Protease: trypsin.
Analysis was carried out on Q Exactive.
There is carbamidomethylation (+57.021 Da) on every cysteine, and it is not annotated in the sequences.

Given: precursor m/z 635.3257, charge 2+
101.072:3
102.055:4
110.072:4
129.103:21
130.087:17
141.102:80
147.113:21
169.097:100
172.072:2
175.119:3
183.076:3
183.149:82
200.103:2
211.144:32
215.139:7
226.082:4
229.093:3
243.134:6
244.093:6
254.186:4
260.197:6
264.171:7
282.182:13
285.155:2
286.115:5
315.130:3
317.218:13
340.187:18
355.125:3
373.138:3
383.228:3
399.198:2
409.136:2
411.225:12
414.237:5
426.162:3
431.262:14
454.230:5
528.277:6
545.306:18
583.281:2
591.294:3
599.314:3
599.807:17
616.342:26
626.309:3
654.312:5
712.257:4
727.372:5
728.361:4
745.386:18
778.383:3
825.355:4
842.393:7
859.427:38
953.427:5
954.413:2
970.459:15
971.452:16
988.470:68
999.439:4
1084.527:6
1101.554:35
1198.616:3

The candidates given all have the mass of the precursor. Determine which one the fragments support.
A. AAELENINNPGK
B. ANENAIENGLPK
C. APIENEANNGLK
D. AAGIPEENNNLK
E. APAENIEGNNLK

Candidate C: APIENEANNGLK. Matching the b and y ions to the spectrum gives 3 for A, 4 for B, 17 for C, 5 for D and 7 for E.

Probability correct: 99%
Peaks accounted for:
mz,ion
147.11,y1 +K
260.20,y2 +L
317.22,y3 +G
431.26,y4 +N
545.31,y5 +N
616.34,y6 +A
745.39,y7 +E
859.43,y8 +N
988.47,y9 +E
1101.55,y10 +I
1198.62,y11 +P
599.81,y11^2
169.10,b2 +AP
282.18,b3 +I
411.23,b4 +E
654.31,b6 +NE
953.43,b9 +ANN
129.10,y1-H2O
130.09,y1-NH3
414.24,y4-NH3
528.28,y5-NH3
599.31,y6-NH3
727.37,y7-H2O
728.36,y7-NH3
842.39,y8-NH3
970.46,y9-H2O
971.45,y9-NH3
1084.53,y10-NH3
591.29,y11-NH3^2
264.17,b3-H2O
141.10,a2
254.19,a3
383.23,a4
172.07,internal-NG
183.15,internal-PI-CO
211.14,internal-PI
215.14,internal-IE-CO
226.08,internal-EN-H2O
229.09,internal-NN
243.13,internal-IE
244.09,internal-EN
285.16,internal-NGL
286.12,internal-NNG
315.13,internal-NEA
340.19,internal-PIE
355.13,internal-ENE-H2O
373.14,internal-ENE
399.20,internal-NNGL
454.23,internal-PIEN
102.06,imm(E)